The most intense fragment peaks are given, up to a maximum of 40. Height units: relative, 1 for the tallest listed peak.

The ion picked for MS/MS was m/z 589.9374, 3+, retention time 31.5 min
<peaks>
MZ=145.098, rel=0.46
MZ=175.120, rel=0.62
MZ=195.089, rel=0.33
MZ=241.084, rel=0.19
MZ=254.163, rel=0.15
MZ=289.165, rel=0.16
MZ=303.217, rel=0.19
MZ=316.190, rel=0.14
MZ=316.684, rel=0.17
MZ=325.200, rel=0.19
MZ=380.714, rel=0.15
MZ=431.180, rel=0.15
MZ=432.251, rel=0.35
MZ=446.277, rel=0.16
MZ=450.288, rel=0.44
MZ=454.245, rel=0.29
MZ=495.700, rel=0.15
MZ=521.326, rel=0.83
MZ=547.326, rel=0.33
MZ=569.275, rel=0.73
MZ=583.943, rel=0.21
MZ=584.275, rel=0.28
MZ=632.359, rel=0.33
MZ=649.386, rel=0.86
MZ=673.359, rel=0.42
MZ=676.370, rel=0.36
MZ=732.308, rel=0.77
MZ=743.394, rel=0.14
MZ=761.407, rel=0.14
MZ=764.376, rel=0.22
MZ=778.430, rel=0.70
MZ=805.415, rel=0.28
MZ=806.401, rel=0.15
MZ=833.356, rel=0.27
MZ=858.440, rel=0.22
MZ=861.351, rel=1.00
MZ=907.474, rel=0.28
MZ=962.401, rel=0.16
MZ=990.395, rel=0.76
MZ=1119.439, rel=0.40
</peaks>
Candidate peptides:
1) RPAEDM(diox)EEEQAFKR, probability 0.90
Mods: dioxidation on M6; Monoisotopic mass: 1766.7894 Da; Share of listed intensity explained: 72%; Measured neutral mass: 1766.790 Da; Order taken from the database: R1-P2
Fragment annotation:
<peaks>
MZ=145.098, rel=0.46, ion=unknown
MZ=175.120, rel=0.62, ion=y1
MZ=195.089, rel=0.33, ion=unknown
MZ=241.084, rel=0.19, ion=unknown
MZ=254.163, rel=0.15, ion=b2
MZ=289.165, rel=0.16, ion=unknown
MZ=303.217, rel=0.19, ion=y2
MZ=316.190, rel=0.14, ion=unknown
MZ=316.684, rel=0.17, ion=y5-NH3^2
MZ=325.200, rel=0.19, ion=b3
MZ=380.714, rel=0.15, ion=y6-H2O^2
MZ=431.180, rel=0.15, ion=b7^2
MZ=432.251, rel=0.35, ion=unknown
MZ=446.277, rel=0.16, ion=unknown
MZ=450.288, rel=0.44, ion=y3
MZ=454.245, rel=0.29, ion=b4
MZ=495.700, rel=0.15, ion=b8^2
MZ=521.326, rel=0.83, ion=y4
MZ=547.326, rel=0.33, ion=unknown
MZ=569.275, rel=0.73, ion=b5
MZ=583.943, rel=0.21, ion=parent-H2O^3
MZ=584.275, rel=0.28, ion=parent-H2O^3 M+1
MZ=632.359, rel=0.33, ion=y5-NH3
MZ=649.386, rel=0.86, ion=y5
MZ=673.359, rel=0.42, ion=unknown
MZ=676.370, rel=0.36, ion=unknown
MZ=732.308, rel=0.77, ion=b6
MZ=743.394, rel=0.14, ion=unknown
MZ=761.407, rel=0.14, ion=y6-NH3
MZ=764.376, rel=0.22, ion=unknown
MZ=778.430, rel=0.70, ion=y6
MZ=805.415, rel=0.28, ion=unknown
MZ=806.401, rel=0.15, ion=unknown
MZ=833.356, rel=0.27, ion=a7
MZ=858.440, rel=0.22, ion=unknown
MZ=861.351, rel=1.00, ion=b7
MZ=907.474, rel=0.28, ion=y7
MZ=962.401, rel=0.16, ion=a8
MZ=990.395, rel=0.76, ion=b8
MZ=1119.439, rel=0.40, ion=b9
</peaks>

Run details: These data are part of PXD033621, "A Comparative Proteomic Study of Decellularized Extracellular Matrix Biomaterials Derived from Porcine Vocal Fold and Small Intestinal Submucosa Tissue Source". The sample analysed here came from Sus scrofa. Recorded for this sample: material: small intestinal submucosa; treatment: decellularized (commercial). Protein digestion was performed with trypsin. Mass spectrometer: Orbitrap Fusion.